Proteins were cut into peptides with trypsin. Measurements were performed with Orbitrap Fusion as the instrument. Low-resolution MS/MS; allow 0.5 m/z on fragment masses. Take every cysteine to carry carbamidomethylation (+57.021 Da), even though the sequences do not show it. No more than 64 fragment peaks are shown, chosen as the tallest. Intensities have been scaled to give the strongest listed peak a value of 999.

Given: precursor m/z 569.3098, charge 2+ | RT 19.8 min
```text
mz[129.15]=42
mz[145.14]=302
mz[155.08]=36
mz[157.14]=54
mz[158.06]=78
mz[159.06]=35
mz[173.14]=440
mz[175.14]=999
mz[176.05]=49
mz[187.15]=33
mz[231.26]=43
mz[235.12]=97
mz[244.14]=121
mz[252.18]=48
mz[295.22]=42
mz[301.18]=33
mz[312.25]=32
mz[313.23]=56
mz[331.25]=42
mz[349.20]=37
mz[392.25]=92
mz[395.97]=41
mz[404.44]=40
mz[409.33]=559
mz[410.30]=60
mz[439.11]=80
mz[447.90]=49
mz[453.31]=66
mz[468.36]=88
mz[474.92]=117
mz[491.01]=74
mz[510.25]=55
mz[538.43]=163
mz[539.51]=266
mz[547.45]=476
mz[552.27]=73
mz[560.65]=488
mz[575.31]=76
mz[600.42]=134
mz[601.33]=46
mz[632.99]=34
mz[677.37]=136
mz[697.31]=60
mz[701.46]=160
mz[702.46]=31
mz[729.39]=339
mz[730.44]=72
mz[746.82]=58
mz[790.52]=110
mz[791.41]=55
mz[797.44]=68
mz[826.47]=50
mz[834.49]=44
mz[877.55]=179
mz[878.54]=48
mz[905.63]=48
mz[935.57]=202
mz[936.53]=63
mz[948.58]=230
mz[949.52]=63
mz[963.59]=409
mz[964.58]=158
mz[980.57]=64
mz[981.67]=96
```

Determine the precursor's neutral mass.
1136.605 Da, the result of (m/z minus 1.00728) times 2.

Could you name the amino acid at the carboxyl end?
Arginine, written R.

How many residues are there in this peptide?
A total of 10 residues.

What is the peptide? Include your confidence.
TAASLREPHR
Conf.: almost certain, 99%
Alternatives: none found

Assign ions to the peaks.
175.14 = y1; 312.25 = y2; 409.33 = y3; 538.43 = y4; 447.90 = y7^2; 173.14 = b2; 244.14 = b3; 331.25 = b4; 600.42 = b6; 729.39 = b7; 826.47 = b8; 963.59 = b9; 157.14 = y1-H2O; 158.06 = y1-NH3; 295.22 = y2-NH3; 392.25 = y3-NH3; 677.37 = y5-NH3; 790.52 = y6-NH3; 877.55 = y7-NH3; 948.58 = y8-NH3; 155.08 = b2-H2O; 313.23 = b4-H2O; 145.14 = a2; 701.46 = a7; 935.57 = a9; 560.65 = precursor-H2O^2; 410.30 = y3 M+1; 601.33 = b6 M+1; 730.44 = b7 M+1; 791.41 = y6-NH3 M+1; 878.54 = y7-NH3 M+1; 949.52 = y8-NH3 M+1; 964.58 = b9 M+1

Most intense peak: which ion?
The peak at m/z 175.14 is assigned to y1, which represents the last residue (R), charge 1+.